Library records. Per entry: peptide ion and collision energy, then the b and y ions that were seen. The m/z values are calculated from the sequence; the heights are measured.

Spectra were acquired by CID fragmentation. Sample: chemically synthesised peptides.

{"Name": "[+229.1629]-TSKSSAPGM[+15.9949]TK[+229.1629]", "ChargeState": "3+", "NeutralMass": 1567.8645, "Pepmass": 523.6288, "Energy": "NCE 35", "x": [312.683, 341.194, 360.708, 376.276, 389.720, 396.227, 425.239, 444.753, 473.264, 477.323, 512.271, 546.345, 597.305, 624.359, 633.377, 681.380, 720.409, 778.433, 791.446], "i": [1, 1, 1, 6, 100, 3, 11, 2, 2, 7, 10, 3, 2, 2, 1, 3, 4, 15, 39], "ion": ["y3++", "y4++", "b5++", "y1", "y5++", "b6++", "y6++", "b7++", "b8++", "y2", "y8++", "b3", "b10++", "y3", "b4", "y4", "b5", "y5", "b6"]}

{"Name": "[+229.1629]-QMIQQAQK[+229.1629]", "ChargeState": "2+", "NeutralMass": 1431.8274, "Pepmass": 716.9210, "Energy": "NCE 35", "x": [358.229, 376.276, 472.790, 489.269, 504.334, 538.310, 575.371, 602.353, 730.412, 831.489, 858.471, 929.508, 944.573, 1057.566, 1075.613], "i": [50, 70, 7, 84, 43, 3, 58, 100, 42, 71, 52, 59, 100, 32, 78], "ion": ["b1", "y1", "y6++", "b2", "y2", "y7++", "y3", "b3", "b4", "y5", "b5", "b6", "y6", "b7", "y7"]}

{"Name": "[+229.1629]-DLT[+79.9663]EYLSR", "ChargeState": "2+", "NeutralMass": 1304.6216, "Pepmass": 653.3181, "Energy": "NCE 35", "x": [262.151, 345.197, 375.235, 424.681, 458.281, 481.223, 538.298, 639.295, 667.341, 768.338, 848.355, 931.401, 961.439, 1044.485, 1131.517], "i": [15, 30, 33, 2, 10, 2, 68, 16, 100, 19, 3, 38, 13, 21, 6], "ion": ["y2", "b1", "y3", "y6++", "b2", "y7++", "y4", "b3", "y5", "b4", "y6", "b5", "y7", "b6", "b7"]}

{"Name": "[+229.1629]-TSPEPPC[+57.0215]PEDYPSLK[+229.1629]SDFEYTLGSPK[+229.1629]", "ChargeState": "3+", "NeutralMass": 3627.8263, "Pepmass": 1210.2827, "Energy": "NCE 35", "x": [376.276, 418.250, 473.328, 560.361, 617.382, 644.345, 730.466, 741.398, 831.514, 915.506, 972.048, 994.577, 998.481, 1015.564, 1064.091, 1079.051, 1095.534, 1122.567, 1123.620, 1145.622, 1180.080, 1224.577, 1253.614, 1270.688, 1316.183, 1318.135, 1339.604, 1385.715, 1396.199, 1399.667, 1444.725, 1450.191, 1472.747, 1493.251, 1502.667, 1506.733, 1535.244, 1557.773, 1578.760, 1606.299, 1627.286, 1649.815, 1686.752, 1799.836, 1830.005, 1943.089], "i": [5, 8, 25, 6, 16, 55, 9, 4, 12, 6, 6, 16, 20, 8, 22, 9, 2, 9, 9, 100, 44, 5, 9, 35, 34, 15, 71, 8, 5, 20, 9, 12, 16, 91, 14, 14, 9, 2, 38, 16, 9, 26, 1, 2, 5, 2], "ion": ["y1", "b2", "y2", "y3", "y4", "b4", "y5", "b5", "y6", "y12++", "y13++", "y7", "b7", "y14++", "y15++", "b15++", "b8", "b16++", "y8", "y16++", "b17++", "b9", "b18++", "y9", "y19++", "b19++", "b10", "y10", "y20++", "b20++", "y21++", "b21++", "y11", "y22++", "b11", "b22++", "b23++", "y23++", "b24++", "y24++", "b25++", "y25++", "b13", "b14", "y12", "y13"]}

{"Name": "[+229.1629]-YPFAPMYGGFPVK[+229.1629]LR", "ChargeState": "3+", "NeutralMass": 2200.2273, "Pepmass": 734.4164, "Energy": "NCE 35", "x": [393.234, 421.295, 490.286, 494.829, 523.340, 551.850, 633.382, 637.355, 645.461, 698.902, 708.392, 744.529, 747.429, 782.947, 805.445, 841.582, 856.481, 905.008, 936.485, 957.523, 988.651, 1014.065, 1045.672, 1099.548, 1102.693, 1213.591, 1265.757, 1360.660, 1396.797, 1493.850], "i": [20, 6, 2, 2, 3, 3, 7, 37, 2, 4, 23, 15, 29, 9, 1, 18, 5, 100, 9, 3, 3, 10, 4, 2, 10, 3, 3, 2, 1, 5], "ion": ["b1", "y5++", "b2", "y6++", "y7++", "y8++", "y9++", "b3", "y3", "y10++", "b4", "y4", "y11++", "y12++", "b5", "y5", "y13++", "y14++", "b6", "b13++", "y6", "b14++", "y7", "b7", "y8", "b9", "y9", "b10", "y10", "y11"]}

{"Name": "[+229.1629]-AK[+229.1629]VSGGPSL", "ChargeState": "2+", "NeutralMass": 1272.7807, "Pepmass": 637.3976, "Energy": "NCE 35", "x": [301.207, 316.187, 373.208, 422.786, 430.230, 451.297, 479.808, 517.262, 528.334, 571.850, 616.330, 658.465, 757.534, 844.566, 901.587, 958.609, 973.588], "i": [4, 15, 3, 23, 1, 27, 55, 4, 14, 100, 3, 14, 17, 11, 12, 28, 14], "ion": ["b1", "y3", "y4", "b4++", "y5", "b5++", "b6++", "y6", "b7++", "b8++", "y7", "b2", "b3", "b4", "b5", "b6", "y8"]}

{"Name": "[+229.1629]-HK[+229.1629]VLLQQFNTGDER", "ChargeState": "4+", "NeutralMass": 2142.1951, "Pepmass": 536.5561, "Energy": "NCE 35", "x": [175.119, 289.132, 304.162, 312.885, 346.154, 350.579, 362.747, 393.266, 412.281, 419.188, 435.952, 468.823, 476.210, 483.717, 484.975, 522.989, 525.365, 547.747, 556.671, 575.679, 577.258, 589.395, 592.998, 604.289, 614.021, 653.424, 657.035, 660.831, 691.301, 724.487, 726.958, 783.980, 838.369, 966.428], "i": [2, 1, 12, 2, 2, 4, 2, 30, 4, 5, 100, 11, 54, 6, 59, 36, 12, 3, 43, 4, 16, 29, 2, 2, 12, 59, 4, 2, 35, 1, 15, 8, 8, 3], "ion": ["y1", "y5++", "y2", "b4+++", "y6++", "b5+++", "b2++", "b6+++", "b3++", "y3", "b7+++", "b4++", "y4", "y8++", "b8+++", "b9+++", "b5++", "y9++", "b10+++", "b11+++", "y5", "b6++", "y13+++", "y10++", "b12+++", "b7++", "b13+++", "y11++", "y6", "b2", "b8++", "b9++", "y7", "y8"]}

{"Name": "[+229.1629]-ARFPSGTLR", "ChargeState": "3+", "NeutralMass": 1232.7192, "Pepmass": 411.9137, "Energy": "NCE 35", "x": [175.119, 229.158, 288.203, 301.207, 302.692, 315.682, 389.251, 394.734, 446.272, 473.769, 530.311, 533.304, 630.357], "i": [42, 67, 17, 8, 17, 33, 100, 8, 42, 58, 100, 33, 42], "ion": ["y1", "b2++", "y2", "b1", "b3++", "y6++", "y3", "b5++", "y4", "b7++", "b8++", "y5", "y6"]}

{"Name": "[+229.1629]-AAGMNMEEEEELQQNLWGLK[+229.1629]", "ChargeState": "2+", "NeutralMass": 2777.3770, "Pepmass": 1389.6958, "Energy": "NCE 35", "x": [429.266, 489.360, 546.381, 560.306, 674.349, 729.419, 732.461, 805.390, 845.545, 922.983, 934.432, 959.588, 987.505, 1063.475, 1087.646, 1175.566, 1192.518, 1215.705, 1239.596, 1321.560, 1328.789, 1450.603, 1457.831, 1563.687, 1586.874, 1691.745, 1715.917, 1819.804, 1844.959, 1933.847, 1974.002], "i": [8, 29, 89, 18, 39, 8, 89, 34, 26, 8, 47, 100, 8, 63, 42, 8, 63, 66, 8, 68, 45, 82, 39, 71, 45, 63, 26, 24, 16, 26, 24], "ion": ["b3", "y2", "y3", "b4", "b5", "y10++", "y4", "b6", "y5", "y13++", "b7", "y6", "y14++", "b8", "y7", "y17++", "b9", "y8", "y19++", "b10", "y9", "b11", "y10", "b12", "y11", "b13", "y12", "b14", "y13", "b15", "y14"]}